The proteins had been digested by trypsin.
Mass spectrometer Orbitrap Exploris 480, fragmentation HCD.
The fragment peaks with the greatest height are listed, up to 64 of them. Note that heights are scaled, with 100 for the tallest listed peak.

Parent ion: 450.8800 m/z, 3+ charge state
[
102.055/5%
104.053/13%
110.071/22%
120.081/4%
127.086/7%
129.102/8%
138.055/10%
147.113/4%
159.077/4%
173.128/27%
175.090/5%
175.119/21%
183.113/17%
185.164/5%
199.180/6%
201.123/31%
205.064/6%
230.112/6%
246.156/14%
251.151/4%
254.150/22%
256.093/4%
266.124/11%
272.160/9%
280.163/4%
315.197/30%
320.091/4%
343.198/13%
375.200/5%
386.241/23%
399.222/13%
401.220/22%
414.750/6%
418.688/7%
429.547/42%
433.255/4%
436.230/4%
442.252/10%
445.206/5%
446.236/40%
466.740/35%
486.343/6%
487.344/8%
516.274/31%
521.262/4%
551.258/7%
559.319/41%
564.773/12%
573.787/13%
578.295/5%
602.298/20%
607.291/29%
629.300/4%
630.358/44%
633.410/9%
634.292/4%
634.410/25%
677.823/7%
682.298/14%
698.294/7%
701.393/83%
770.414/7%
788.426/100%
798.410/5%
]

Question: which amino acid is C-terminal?
R = arginine.

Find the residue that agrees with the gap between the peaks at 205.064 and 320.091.
The residue mass of aspartate (D) is 115.027, which matches the gap of 115.027.

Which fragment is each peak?
104.053 [imm. M], 175.119 [y1], 205.064 [b2], 256.093 [b3-CH4SO], 315.197 [y5^2+], 320.091 [b3], 401.220 [y7^2+], 429.547 [precursor-CH4SO^3+], 445.206 [precursor-NH3^3+], 466.740 [y8^2+], 516.274 [y9^2+], 573.787 [y10^2+], 602.298 [y11^2+]

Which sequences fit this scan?
M[Oxidation]GDVMGDLQGRR - 99%
Likely interfering peptide: ISAAIAEAR (2+, m/z 451.26): 201.123 [b2], 246.156 [y2], 272.160 [b3], 343.198 [b4], 375.200 [y3], 446.236 [y4], 559.319 [y5], 630.358 [y6], 701.393 [y7], 788.426 [y8]